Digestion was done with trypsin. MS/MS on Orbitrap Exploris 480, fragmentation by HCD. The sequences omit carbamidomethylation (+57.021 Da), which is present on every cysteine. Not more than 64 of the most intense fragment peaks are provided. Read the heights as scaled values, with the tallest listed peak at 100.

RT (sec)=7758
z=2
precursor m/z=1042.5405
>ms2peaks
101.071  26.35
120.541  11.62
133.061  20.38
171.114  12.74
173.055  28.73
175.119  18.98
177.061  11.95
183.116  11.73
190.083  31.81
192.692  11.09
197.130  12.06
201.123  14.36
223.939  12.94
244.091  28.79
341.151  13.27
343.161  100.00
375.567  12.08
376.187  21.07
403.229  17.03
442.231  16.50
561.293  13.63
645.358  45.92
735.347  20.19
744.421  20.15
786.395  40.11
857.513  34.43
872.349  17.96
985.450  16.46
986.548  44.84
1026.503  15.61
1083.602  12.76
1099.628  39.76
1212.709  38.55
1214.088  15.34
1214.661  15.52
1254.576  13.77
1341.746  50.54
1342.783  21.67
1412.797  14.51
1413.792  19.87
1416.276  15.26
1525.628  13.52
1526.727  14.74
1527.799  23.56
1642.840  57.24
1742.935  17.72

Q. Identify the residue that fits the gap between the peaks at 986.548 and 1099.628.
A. The two peaks differ by 113.080; this matches leucine or isoleucine (L/I), residue mass 113.084.

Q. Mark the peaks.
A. [(175.119, "y1"), (403.229, "y3"), (645.358, "y5"), (744.421, "y6"), (857.513, "y7"), (986.548, "y8"), (1099.628, "y9"), (1212.709, "y10"), (1341.746, "y11"), (1412.797, "y12"), (1527.799, "y13"), (1642.840, "y14"), (343.161, "b3"), (442.231, "b4"), (872.349, "b8"), (985.450, "b9"), (244.091, "internal DQ"), (101.071, "imm(Q)"), (1413.792, "y12 M+1")]

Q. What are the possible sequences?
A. VDQVDDAELLELVELEVR
Estimated probability: 99%